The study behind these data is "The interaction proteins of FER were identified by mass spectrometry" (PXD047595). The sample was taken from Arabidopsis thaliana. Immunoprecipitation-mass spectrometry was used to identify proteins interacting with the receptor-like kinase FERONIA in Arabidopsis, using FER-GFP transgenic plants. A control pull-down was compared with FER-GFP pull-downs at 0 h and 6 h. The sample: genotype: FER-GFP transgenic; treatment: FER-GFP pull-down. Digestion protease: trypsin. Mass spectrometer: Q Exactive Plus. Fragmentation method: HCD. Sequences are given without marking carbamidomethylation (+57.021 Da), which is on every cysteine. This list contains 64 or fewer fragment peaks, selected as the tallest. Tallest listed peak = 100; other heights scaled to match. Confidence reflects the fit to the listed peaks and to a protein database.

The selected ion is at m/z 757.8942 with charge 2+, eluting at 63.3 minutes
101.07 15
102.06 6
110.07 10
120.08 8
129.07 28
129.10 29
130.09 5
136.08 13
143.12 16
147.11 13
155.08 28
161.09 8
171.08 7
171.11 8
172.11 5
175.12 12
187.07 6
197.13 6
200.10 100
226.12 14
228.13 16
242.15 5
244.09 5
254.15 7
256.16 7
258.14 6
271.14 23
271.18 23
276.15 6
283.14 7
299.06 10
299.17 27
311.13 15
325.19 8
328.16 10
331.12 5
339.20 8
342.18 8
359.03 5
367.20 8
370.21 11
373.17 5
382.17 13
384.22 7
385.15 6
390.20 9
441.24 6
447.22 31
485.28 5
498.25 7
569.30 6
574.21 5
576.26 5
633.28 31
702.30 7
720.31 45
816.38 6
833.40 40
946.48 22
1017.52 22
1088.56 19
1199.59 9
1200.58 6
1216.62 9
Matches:
- GAAVQAAILSGEGNEK (confidence 0.99)
Calculated mass: 1513.7736 Da
Precursor mass error: +0.1 ppm
Explained intensity: 73%
Cleavage: one end was not made by the enzyme
Interpreted peaks: a_2 = 101.07, imm E = 102.06, b_2 = 129.07, y_1-H2O = 129.10, y_1-NH3 = 130.09, internal-AV-CO = 143.12, y_1 = 147.11, internal-AV = 171.11, a_3 = 172.11, internal-GE = 187.07, b_3 = 200.10, internal-VQ = 228.13, internal-AAV = 242.15, internal-NE = 244.09, internal-AAI = 256.16, y_2-H2O = 258.14, internal-QAA = 271.14, a_4 = 271.18, y_2 = 276.15, b_4 = 299.17, internal-SGEG = 331.12, internal-AAVQ = 370.21, y_3-NH3 = 373.17, internal-QAAI = 384.22, y_3 = 390.20, y_4 = 447.22, b_7 = 569.30, y_5 = 576.26, y_6 = 633.28, y_7-H2O = 702.30, y_7 = 720.31, y_8-NH3 = 816.38, y_8 = 833.40, y_9 = 946.48, y_10 = 1017.52, y_11 = 1088.56, y_12-NH3 = 1199.59, y_12 = 1216.62